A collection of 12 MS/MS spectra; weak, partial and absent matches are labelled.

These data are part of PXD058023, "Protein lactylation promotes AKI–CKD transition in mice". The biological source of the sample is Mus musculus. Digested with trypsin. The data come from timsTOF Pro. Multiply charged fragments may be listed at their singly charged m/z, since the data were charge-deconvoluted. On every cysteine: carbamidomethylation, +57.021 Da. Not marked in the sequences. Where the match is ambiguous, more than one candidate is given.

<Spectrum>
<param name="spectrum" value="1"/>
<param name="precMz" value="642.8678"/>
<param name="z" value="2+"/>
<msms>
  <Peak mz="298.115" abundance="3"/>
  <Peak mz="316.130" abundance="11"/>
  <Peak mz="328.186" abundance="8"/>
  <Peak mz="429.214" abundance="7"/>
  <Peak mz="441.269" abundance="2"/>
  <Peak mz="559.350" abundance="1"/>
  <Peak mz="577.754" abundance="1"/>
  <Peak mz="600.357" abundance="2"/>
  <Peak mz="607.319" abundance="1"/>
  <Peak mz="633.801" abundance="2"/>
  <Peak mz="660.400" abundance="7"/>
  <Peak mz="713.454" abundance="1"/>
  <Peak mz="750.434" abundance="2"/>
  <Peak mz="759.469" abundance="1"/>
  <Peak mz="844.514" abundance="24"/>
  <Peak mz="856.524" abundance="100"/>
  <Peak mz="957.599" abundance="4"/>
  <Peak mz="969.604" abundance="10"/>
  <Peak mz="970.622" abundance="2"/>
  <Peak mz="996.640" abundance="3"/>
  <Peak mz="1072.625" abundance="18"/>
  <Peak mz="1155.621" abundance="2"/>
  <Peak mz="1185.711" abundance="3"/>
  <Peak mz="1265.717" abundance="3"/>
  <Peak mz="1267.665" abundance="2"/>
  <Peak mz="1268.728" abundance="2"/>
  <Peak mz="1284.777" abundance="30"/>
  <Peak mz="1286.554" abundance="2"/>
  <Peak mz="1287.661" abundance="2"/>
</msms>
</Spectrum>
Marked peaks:
559.350  y4
660.400  y5 +T
759.469  y6 +V
856.524  y7 +P
969.604  y8 +I
316.130  b2 +EW
429.214  b3 +I
298.115  b2-H2O
607.319  b5-H2O
Candidate: EWIPVTK(hib)LGR (good, 90%)
Chemical formula: C60H97N15O16 | Backbone bonds with an ion: 5 of 9 | Organism: Mus musculus

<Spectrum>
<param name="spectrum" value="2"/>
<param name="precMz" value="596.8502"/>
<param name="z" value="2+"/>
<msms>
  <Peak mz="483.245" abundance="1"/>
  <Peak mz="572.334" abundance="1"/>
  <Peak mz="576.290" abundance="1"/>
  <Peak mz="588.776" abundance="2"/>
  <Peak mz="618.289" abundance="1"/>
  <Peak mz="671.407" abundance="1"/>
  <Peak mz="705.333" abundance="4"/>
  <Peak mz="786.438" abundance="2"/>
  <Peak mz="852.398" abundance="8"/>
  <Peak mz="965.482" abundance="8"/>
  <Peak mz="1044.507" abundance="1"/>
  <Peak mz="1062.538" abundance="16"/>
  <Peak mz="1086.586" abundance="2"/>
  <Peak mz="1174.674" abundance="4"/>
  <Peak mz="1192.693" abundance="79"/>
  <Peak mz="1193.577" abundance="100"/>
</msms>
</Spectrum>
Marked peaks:
572.334  b5
671.407  b6 +V
786.438  b7 +D
1192.693  precursor
Candidate: K(hib)GTAKVDFLK (speculative, 35%)

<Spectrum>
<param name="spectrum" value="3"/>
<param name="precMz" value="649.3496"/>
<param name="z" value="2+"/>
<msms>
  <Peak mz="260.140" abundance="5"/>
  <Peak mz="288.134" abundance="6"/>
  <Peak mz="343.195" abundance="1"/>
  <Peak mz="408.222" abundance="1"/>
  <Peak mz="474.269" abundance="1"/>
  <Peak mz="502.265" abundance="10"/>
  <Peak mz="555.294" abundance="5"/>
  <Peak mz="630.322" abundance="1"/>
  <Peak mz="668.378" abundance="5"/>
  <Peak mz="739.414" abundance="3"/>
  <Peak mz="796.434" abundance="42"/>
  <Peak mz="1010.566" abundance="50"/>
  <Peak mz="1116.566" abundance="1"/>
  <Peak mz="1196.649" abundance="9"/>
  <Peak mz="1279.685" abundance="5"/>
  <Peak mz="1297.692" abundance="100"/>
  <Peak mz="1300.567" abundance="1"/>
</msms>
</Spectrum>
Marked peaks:
408.222  y4
555.294  y5 +F
668.378  y6 +I
739.414  y7 +A
796.434  y8 +G
1010.566  y9 +K(hib)
1196.649  y10 +W
288.134  b2 +TW
502.265  b3 +K(hib)
630.322  b5 +GA
260.140  a2
474.269  a3
1297.692  precursor
343.195  internal-K(hib)GA
Candidate: TWK(hib)GAIFGGFK (good, 90%)
Chemical formula: C64H92N14O15 | Backbone bonds with an ion: 7 of 10 | Organism: Mus musculus

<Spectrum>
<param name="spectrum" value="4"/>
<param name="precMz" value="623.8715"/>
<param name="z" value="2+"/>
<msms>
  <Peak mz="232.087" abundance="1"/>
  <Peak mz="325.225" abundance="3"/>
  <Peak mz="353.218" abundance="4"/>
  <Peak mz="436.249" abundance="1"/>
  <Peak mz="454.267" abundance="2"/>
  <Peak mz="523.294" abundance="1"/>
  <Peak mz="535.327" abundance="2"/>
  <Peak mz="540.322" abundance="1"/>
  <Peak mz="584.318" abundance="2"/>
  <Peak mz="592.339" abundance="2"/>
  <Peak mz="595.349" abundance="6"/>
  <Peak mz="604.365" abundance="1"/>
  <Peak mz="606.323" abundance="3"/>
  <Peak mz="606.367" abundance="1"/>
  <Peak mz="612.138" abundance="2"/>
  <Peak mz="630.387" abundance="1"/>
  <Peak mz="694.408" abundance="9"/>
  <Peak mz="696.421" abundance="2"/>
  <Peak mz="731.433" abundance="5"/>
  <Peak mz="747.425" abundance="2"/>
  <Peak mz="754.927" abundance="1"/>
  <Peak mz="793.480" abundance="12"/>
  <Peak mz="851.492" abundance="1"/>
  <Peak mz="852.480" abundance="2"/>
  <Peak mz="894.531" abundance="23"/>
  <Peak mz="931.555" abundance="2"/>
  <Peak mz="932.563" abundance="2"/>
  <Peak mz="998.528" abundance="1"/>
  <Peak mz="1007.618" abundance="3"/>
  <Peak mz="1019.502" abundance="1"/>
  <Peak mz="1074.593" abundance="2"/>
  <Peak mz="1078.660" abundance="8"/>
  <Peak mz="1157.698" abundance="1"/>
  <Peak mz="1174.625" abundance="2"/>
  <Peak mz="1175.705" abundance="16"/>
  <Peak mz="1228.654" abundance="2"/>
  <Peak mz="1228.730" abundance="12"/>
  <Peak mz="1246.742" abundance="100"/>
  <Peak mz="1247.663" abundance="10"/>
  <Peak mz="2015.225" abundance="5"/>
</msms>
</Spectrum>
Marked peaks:
595.349  y4
694.408  y5 +V
793.480  y6 +V
894.531  y7 +T
1007.618  y8 +L
1078.660  y9 +A
1175.705  y10 +P
353.218  b4
454.267  b5 +T
1157.698  y10-H2O
436.249  b5-H2O
535.327  b6-H2O
325.225  a4
1246.742  precursor
Candidate: APALTVVSK(hib)FK (good, 85%) or APALTVVSKFK(hib) (speculative, 5%)
Localization is not certain.
Chemical formula: C59H99N13O16 | Backbone bonds with an ion: 7 of 10 | Organism: Mus musculus

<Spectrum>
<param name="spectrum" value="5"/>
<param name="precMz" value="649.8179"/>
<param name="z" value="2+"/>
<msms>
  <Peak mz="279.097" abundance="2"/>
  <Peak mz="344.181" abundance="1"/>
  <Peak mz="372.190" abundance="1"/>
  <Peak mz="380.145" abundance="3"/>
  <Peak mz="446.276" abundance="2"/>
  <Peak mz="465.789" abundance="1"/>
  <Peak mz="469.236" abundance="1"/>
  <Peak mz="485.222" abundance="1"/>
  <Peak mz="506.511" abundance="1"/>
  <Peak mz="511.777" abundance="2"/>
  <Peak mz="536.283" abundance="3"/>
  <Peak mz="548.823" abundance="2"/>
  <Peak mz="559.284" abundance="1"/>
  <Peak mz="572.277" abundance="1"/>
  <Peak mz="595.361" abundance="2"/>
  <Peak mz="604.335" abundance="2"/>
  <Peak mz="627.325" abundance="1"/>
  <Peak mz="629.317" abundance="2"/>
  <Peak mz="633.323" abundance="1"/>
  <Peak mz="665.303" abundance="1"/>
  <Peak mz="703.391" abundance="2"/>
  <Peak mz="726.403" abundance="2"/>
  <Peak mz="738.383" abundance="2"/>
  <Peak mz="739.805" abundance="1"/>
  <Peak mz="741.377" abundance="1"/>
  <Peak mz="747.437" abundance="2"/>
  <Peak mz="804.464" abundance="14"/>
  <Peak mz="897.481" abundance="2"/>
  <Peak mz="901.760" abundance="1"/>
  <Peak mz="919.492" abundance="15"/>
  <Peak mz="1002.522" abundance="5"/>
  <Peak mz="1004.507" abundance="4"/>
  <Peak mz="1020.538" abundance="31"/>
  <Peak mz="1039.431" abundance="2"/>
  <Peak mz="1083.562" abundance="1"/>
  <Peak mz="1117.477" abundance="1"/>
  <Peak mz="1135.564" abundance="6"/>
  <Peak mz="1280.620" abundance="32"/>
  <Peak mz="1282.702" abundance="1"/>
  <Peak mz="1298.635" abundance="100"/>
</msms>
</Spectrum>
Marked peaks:
446.276  y3 +WIK
747.437  y5 +SK(hib)
804.464  y6 +G
919.492  y7 +D
1020.538  y8 +T
1135.564  y9 +D
279.097  b2 +YD
380.145  b3 +T
1039.431  b8
1002.522  y8-H2O
559.284  y9-H2O^2
1298.635  precursor
Candidate: YDTDGSK(hib)WIK (good, 90%)
Chemical formula: C59H87N13O20 | Backbone bonds with an ion: 7 of 9 | Organism: Mus musculus

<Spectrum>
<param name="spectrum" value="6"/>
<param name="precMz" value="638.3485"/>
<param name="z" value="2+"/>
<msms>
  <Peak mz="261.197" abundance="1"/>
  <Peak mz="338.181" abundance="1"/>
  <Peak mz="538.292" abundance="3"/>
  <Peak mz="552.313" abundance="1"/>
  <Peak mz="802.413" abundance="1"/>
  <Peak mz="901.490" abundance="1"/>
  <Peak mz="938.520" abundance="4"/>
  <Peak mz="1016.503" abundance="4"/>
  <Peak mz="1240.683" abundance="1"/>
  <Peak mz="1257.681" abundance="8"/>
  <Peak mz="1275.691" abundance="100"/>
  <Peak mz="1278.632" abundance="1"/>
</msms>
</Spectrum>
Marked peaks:
938.520  y8
538.292  y9^2 +H
338.181  b2 +K(lac)H
552.313  b4 +TL
802.413  b6 +SY
1016.503  b8 +VD
1275.691  precursor
Candidate: K(lac)HTLSYVDIK (tentative, 40%)

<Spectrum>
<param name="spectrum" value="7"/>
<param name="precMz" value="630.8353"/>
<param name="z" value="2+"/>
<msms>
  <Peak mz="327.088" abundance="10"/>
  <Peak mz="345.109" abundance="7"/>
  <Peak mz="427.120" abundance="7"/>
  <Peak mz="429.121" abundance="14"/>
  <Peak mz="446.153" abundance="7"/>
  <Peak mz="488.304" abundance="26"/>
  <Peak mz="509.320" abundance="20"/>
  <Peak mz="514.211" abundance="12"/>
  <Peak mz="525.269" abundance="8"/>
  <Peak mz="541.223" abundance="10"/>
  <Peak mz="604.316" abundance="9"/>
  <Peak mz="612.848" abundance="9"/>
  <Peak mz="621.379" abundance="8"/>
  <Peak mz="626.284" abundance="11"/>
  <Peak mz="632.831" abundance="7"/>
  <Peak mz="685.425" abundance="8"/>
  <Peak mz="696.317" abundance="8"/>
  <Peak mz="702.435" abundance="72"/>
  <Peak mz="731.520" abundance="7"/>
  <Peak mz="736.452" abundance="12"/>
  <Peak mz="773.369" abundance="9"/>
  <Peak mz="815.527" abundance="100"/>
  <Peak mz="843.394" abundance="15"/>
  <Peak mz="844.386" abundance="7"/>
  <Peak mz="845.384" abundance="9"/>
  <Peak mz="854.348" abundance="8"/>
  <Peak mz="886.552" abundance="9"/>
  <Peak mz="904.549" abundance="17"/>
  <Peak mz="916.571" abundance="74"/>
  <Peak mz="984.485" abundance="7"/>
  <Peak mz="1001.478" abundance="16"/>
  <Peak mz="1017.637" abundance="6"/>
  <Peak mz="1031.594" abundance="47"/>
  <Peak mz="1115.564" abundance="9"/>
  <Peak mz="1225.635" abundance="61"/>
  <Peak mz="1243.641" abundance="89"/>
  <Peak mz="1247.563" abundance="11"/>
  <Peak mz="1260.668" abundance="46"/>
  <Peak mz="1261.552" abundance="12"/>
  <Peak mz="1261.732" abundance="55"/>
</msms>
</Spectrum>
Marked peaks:
488.304  y4
702.435  y5 +K(hib)
815.527  y6 +L
916.571  y7 +T
1031.594  y8 +D
345.109  b3 +DND
446.153  b4 +T
773.369  b6 +LK(hib)
1001.478  b8 +DL
685.425  y5-NH3
327.088  b3-H2O
429.121  b4-NH3
541.223  b5-H2O
1260.668  precursor
Candidate: DNDTLK(hib)DLLK (good, 90%)
Chemical formula: C54H93N13O21 | Backbone bonds with an ion: 6 of 9 | Organism: Mus musculus

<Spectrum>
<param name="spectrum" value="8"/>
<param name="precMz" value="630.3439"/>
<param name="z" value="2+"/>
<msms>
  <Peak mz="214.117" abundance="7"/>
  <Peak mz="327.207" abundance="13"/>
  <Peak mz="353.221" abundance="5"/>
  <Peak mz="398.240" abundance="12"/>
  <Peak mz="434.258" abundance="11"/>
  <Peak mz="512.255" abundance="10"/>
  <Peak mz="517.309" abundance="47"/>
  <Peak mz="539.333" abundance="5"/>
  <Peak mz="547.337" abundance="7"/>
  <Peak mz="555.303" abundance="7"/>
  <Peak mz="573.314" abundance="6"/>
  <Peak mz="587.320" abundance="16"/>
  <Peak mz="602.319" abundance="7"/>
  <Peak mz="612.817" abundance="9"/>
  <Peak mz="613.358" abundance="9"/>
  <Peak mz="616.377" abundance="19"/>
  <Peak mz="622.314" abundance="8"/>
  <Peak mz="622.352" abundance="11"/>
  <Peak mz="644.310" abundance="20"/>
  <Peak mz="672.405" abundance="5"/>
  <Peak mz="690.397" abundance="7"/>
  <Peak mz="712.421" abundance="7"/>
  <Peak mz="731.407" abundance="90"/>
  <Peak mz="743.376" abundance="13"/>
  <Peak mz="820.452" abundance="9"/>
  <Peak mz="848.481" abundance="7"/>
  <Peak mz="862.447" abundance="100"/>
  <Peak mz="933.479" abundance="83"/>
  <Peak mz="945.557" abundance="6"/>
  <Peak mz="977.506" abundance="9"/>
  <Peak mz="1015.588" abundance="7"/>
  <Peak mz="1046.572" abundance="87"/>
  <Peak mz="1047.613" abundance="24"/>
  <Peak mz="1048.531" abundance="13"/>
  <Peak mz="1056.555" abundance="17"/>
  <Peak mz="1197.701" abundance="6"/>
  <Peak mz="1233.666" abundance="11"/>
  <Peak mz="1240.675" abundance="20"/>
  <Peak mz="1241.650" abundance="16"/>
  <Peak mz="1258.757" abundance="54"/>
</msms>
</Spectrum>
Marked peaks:
517.309  y4
616.377  y5 +V
731.407  y6 +D
862.447  y7 +M
933.479  y8 +A
1046.572  y9 +L
214.117  b2 +VN
327.207  b3 +L
398.240  b4 +A
644.310  b6 +MD
743.376  b7 +V
512.255  b5-NH3
Candidate: VNLAMDVGK(hib)AR (good, 90%)
Chemical formula: C53H94N16O17S | Backbone bonds with an ion: 6 of 10 | Organism: Mus musculus

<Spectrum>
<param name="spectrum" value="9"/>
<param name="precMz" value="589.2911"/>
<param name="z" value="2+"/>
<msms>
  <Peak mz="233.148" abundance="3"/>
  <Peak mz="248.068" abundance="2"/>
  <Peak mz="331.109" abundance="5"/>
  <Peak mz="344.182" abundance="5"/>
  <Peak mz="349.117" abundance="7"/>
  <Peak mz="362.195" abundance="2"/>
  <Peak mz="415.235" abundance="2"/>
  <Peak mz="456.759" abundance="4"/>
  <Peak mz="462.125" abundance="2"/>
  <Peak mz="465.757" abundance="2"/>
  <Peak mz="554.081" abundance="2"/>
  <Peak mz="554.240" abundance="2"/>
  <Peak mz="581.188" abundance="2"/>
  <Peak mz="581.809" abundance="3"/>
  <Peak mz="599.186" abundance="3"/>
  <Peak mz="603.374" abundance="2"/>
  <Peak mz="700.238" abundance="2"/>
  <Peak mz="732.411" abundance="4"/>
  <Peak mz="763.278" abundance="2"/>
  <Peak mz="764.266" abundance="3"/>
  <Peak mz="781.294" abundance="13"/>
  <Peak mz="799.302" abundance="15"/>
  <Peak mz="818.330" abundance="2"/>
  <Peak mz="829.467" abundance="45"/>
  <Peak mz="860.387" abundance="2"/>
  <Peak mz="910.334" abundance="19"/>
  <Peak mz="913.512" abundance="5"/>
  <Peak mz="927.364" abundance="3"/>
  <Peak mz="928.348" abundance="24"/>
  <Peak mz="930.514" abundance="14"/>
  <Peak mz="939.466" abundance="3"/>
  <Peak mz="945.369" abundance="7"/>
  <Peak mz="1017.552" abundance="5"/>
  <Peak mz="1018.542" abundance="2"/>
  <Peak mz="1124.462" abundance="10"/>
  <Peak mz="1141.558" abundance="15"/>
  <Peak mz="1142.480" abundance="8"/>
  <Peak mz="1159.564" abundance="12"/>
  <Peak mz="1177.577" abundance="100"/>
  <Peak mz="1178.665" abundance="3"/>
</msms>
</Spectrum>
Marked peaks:
603.374  y4
732.411  y5 +E
829.467  y6 +P
415.235  y6^2
930.514  y7 +T
465.757  y7^2
1017.552  y8 +S
248.068  b2 +CS
349.117  b3 +T
456.759  y7-H2O^2
331.109  b3-H2O
1177.577  precursor
Candidate: CSTPEEIK(hib)K (fair, 65%) or CSTPEEIKK(hib) (speculative, 25%)
Localization is not certain.
Organism: Mus musculus

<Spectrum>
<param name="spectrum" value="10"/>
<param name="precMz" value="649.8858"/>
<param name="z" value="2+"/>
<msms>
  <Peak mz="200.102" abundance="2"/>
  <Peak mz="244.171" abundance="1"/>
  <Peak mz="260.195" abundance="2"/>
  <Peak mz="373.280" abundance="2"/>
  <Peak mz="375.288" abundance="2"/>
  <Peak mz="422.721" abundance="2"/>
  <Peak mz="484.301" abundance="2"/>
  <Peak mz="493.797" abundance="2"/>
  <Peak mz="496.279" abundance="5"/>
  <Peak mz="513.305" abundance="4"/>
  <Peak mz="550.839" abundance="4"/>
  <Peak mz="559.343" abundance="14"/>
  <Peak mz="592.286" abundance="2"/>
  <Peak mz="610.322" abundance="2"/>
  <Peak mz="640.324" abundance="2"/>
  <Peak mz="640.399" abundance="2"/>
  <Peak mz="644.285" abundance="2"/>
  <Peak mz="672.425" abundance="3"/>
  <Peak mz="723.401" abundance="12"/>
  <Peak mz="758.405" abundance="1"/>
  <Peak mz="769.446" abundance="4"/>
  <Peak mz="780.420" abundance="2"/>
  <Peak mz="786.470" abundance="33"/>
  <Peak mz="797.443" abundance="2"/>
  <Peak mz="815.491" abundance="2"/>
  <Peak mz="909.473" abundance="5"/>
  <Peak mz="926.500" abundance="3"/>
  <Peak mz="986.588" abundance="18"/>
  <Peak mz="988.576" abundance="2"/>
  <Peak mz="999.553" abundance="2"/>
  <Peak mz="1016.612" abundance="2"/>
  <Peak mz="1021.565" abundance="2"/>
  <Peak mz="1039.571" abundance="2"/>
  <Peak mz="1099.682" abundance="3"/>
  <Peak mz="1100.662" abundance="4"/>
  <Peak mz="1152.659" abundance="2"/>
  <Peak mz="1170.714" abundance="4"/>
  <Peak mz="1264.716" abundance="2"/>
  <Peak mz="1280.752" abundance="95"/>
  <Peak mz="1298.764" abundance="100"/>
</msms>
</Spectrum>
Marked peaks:
260.195  y2 +LK
373.280  y3 +I
559.343  y5 +GE
672.425  y6 +L
786.470  y7 +N
986.588  y8 +K(lac)
493.797  y8^2
1099.682  y9 +L
1170.714  y10 +A
200.102  b2 +QA
513.305  b4 +LK(lac)
797.443  b7 +NLG
926.500  b8 +E
1039.571  b9 +I
1152.659  b10 +L
769.446  y7-NH3
496.279  b4-NH3
610.322  b5-NH3
723.401  b6-NH3
780.420  b7-NH3
909.473  b8-NH3
1021.565  b9-H2O
1298.764  precursor
Candidate: QALK(lac)NLGEILK (good, 90%)
Chemical formula: C58H103N15O18 | Backbone bonds with an ion: 10 of 10 | Organism: Mus musculus

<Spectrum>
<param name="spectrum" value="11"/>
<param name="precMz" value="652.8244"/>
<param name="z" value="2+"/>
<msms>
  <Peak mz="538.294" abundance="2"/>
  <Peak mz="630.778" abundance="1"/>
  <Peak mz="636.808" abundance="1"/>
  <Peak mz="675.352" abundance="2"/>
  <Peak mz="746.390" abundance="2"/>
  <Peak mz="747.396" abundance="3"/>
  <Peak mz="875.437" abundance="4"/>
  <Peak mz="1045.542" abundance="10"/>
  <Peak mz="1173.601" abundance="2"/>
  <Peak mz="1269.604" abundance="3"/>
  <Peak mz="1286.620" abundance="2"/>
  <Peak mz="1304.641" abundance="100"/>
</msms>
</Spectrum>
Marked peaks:
538.294  y3 +K(lac)YR
675.352  y4 +H
746.390  y5 +A
875.437  y6 +E
1045.542  y8 +GL
1173.601  y9 +Q
1304.641  precursor
Candidate: MQGLEAHK(lac)YR (good, 85%)
Chemical formula: C56H89N17O17S | Backbone bonds with an ion: 6 of 9 | Organism: Mus musculus

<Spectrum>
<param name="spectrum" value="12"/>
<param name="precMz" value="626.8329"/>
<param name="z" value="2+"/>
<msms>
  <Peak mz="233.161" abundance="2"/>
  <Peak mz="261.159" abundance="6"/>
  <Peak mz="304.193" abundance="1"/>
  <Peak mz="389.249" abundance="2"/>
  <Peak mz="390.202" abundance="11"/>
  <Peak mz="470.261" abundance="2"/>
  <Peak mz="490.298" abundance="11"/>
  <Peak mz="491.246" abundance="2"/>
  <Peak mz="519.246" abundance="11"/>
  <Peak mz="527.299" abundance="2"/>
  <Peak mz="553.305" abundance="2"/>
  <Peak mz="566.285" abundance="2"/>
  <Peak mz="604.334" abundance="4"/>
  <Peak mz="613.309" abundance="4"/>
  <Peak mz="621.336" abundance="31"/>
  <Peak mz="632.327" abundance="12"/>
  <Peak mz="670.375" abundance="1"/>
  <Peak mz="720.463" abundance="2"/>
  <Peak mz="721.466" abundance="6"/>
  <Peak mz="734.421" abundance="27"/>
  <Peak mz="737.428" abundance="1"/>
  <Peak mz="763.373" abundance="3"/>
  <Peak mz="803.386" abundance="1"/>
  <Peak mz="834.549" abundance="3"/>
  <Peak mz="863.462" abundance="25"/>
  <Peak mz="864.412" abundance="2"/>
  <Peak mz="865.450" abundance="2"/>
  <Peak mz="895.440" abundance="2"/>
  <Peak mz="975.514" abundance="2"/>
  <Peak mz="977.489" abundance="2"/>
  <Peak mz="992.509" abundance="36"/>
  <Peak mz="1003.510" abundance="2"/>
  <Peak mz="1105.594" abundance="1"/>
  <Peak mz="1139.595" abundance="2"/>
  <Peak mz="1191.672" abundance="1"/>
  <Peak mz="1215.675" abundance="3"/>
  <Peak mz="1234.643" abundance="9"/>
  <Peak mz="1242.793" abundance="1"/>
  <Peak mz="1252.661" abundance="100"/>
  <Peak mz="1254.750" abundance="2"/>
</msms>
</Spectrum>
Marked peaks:
389.249  y2 +K(hib)R
490.298  y3 +T
621.336  y4 +M
734.421  y5 +I
863.462  y6 +E
992.509  y7 +E
1105.594  y8 +L
553.305  y8^2
261.159  b2 +FL
390.202  b3 +E
519.246  b4 +E
632.327  b5 +I
763.373  b6 +M
864.412  b7 +T
233.161  a2
491.246  a4
604.334  a5
1252.661  precursor
Candidate: FLEEIMTK(hib)R (good, 90%)
Chemical formula: C56H93N13O17S | Backbone bonds with an ion: 7 of 8 | Organism: Mus musculus